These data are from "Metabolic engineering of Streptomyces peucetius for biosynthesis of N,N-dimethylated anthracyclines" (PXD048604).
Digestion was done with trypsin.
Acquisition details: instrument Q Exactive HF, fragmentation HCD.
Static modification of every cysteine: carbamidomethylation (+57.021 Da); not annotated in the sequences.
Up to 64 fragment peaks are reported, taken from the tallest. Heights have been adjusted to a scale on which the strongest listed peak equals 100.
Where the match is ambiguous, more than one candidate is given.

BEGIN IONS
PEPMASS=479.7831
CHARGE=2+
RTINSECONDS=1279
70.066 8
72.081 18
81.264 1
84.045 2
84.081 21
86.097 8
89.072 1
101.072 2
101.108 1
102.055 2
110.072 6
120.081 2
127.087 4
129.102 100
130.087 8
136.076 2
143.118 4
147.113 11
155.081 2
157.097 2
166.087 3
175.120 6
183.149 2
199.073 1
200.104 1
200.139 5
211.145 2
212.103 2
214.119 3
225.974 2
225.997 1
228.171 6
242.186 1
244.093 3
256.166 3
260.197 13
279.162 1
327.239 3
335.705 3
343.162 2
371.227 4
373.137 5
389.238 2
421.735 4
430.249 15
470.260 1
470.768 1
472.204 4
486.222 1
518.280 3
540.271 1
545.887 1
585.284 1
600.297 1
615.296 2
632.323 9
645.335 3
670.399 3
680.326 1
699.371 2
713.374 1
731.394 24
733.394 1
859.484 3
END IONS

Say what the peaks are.
y1 = 147.113, y2 = 260.197, y3 = 389.238, y4 = 518.280, y5 = 632.323, y6 = 731.394, y7 = 859.484, y7++ = 430.249, b2 = 228.171, b3 = 327.239, b6 = 699.371, y1-H2O = 129.102, y1-NH3 = 130.087, y2-H2O = 242.186, y3-H2O = 371.227, y5-NH3 = 615.296, y7-NH3++ = 421.735, b2-NH3 = 211.145, int. VNE = 343.162, int. NEE = 373.137, int. VNEE = 472.204, int. NEEL = 486.222, V immonium = 72.081, E-H2O immonium = 84.045, K-NH3 immonium = 84.081, L/I immonium = 86.097, K immonium = 101.108, E immonium = 102.055

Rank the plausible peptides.
1. VKVNEELK: 0.99